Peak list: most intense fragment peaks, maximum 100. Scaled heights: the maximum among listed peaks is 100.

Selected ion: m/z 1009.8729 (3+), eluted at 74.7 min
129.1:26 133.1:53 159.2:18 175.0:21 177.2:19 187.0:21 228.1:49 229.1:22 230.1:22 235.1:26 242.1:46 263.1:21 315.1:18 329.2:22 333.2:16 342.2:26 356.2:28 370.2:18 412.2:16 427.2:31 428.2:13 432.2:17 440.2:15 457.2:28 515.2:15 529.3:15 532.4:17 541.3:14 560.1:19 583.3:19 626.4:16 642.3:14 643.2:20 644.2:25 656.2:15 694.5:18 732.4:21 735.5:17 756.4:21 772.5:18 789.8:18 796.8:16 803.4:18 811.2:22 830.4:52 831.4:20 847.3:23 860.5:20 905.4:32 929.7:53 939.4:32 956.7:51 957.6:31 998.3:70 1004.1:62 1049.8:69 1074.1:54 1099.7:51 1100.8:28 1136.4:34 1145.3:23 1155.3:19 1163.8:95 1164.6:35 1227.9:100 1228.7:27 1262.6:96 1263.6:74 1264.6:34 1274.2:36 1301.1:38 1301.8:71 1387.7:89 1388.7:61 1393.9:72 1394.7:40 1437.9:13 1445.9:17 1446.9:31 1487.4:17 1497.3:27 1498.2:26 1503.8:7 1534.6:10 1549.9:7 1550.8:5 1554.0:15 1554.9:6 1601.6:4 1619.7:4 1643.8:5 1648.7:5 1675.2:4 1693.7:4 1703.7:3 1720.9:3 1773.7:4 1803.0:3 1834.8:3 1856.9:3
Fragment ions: 175.0: y1+, 242.1: b2+, 356.2: b3+, 427.2: b4+, 772.5: y13++, 803.4: a7+, 830.4: y7+, 929.7: y25+++, 956.7: y17++, 1004.1: parent-H2O+++, 1049.8: y19++, 1099.7: b20++, 1163.8: y21++ or b21++, 1227.9: y22++, 1301.1: y23++, 1387.7: y12+, 1388.7: y12+ isotope, 1393.9: y25++
Sequence: IQNAFKEVADALALRQSLNDQISAQQR [very high, 99%]
Chemical formula: C129H215N41O43
Calculated mass: 3026.5897 Da
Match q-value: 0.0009

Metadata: Proteins were cut into peptides with trypsin. Spectra from Orbitrap Fusion, fragmentation method HCD. Fragment m/z values are accurate only to about 0.5.